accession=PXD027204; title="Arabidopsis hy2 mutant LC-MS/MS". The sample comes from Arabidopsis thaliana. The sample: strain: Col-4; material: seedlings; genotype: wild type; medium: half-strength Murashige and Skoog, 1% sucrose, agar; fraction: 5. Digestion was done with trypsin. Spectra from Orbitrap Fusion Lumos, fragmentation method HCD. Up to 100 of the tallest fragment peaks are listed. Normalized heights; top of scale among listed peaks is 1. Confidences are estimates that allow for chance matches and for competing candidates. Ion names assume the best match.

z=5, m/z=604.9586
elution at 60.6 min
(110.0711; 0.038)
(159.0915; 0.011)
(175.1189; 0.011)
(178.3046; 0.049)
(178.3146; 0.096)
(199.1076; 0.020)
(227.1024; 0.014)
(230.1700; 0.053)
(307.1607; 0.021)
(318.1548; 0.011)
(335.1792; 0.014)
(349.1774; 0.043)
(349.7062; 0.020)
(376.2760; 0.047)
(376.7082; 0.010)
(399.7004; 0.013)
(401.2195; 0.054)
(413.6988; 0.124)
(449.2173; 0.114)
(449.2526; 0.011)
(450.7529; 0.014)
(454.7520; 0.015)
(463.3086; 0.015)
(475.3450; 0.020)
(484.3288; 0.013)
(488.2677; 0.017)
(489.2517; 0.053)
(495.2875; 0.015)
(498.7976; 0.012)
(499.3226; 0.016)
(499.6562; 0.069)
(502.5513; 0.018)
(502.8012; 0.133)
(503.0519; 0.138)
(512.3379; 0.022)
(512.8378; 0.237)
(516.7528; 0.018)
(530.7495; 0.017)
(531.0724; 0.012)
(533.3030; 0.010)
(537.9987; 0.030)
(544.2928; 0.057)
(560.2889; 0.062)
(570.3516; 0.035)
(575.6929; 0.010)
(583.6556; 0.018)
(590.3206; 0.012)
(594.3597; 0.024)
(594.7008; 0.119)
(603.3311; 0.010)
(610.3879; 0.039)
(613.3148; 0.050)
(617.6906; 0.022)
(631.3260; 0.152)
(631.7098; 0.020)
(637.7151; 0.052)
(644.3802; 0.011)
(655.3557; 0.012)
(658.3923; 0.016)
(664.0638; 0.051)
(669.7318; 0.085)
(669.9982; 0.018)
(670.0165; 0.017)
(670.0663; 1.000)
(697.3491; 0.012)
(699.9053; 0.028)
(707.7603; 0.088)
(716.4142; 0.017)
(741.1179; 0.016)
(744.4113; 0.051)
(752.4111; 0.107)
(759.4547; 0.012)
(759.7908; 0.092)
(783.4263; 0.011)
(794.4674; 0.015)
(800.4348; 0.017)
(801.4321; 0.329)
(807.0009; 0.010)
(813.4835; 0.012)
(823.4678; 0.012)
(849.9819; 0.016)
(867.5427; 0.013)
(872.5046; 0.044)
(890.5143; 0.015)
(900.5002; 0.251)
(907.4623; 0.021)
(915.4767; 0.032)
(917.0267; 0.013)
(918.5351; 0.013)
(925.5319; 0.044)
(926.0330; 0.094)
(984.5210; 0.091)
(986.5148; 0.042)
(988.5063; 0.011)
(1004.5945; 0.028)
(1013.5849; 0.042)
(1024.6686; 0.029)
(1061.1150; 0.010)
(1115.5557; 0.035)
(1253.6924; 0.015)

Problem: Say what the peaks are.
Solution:
376.28 → y1
610.39 → y3
484.33 → y4 2+
1024.67 → y5
512.84 → y5 2+
570.35 → y6 2+
499.66 → y7 3+
538.00 → y8 3+
575.69 → y9 3+
594.70 → y10 3+
637.72 → y11 3+
1004.59 → y12 2+
670.07 → y12 3+
707.76 → y13 3+
759.79 → y15 3+
544.29 → b3
631.33 → b4
744.41 → b5
801.43 → b6
900.50 → b7
1013.58 → b8
613.31 → b4-H2O
783.43 → b6-H2O
603.33 → a4
716.41 → a5
872.50 → a7
199.11 → int PE-CO
227.10 → int PE
512.34 → int GK(tmt)P
110.07 → immonium H
230.17 → tag ion

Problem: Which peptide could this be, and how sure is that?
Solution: {"(tmt)-EGQSIGVIPEGIDK(tmt)N(deam)GK(tmt)PHK(tmt)": "confident"}

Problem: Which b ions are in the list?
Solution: b3, b4, b5, b6, b7 and b8.

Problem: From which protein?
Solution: Ferredoxin--NADP reductase, leaf isozyme 1, chloroplastic (LFNR1, Q9FKW6), residues 118 to 137; it is shared, with other genes numbering 4.

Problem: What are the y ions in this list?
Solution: y1, y3, y4, y5, y6, y7, y8, y9, y10, y11, y12, y13 and y15.